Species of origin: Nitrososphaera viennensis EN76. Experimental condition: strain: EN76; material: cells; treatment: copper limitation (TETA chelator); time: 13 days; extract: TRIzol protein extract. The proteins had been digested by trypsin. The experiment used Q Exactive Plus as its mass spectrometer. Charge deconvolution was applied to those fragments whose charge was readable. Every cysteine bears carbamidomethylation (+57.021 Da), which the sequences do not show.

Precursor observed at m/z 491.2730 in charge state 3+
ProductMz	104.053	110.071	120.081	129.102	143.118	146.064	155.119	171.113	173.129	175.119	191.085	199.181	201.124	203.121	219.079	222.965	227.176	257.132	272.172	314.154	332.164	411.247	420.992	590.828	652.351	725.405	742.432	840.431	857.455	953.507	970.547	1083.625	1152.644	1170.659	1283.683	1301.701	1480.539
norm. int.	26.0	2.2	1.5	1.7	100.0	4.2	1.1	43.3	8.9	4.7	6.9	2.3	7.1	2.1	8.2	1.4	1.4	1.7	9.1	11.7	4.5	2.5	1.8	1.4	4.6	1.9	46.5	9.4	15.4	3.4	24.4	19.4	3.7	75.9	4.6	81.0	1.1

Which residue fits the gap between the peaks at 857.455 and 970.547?
The interval measures 113.092 and matches leucine or isoleucine (L/I), residue mass 113.084.

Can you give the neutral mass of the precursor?
Using (m/z − 1.00728) × 3, the mass is 1470.797 Da.

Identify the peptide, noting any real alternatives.
AVMSLIDSNIRPR
Assignment confidence: firm, 99%

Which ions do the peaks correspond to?
m/z 104.053: imm(M)
m/z 143.118: a2
m/z 171.113: b2
m/z 173.129: int(SL-CO)
m/z 175.119: y1
m/z 191.085: int(MS-CO)
m/z 199.181: int(LI-CO)
m/z 201.124: int(SL)
m/z 219.079: int(MS)
m/z 227.176: int(LI)
m/z 272.172: y2
m/z 314.154: int(MSL-H2O)
m/z 332.164: int(MSL)
m/z 411.247: y3-NH3
m/z 725.405: y6-NH3
m/z 742.432: y6
m/z 840.431: y7-NH3
m/z 857.455: y7
m/z 970.547: y8
m/z 1083.625: y9
m/z 1152.644: y10-H2O
m/z 1170.659: y10
m/z 1283.683: y11-H2O
m/z 1301.701: y11

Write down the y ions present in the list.
y1, y2, y6, y7, y8, y9, y10 and y11.

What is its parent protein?
Dihydroxy-acid dehydratase (ilvD, A0A060HN71), residues 236 to 248.

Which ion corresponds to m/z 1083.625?
The peak at m/z 1083.625 is assigned to y9, which represents the last 9 residues (LIDSNIRPR), charge 1+.

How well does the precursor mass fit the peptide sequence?
The computed m/z is 491.2732; the error is therefore -0.3 ppm.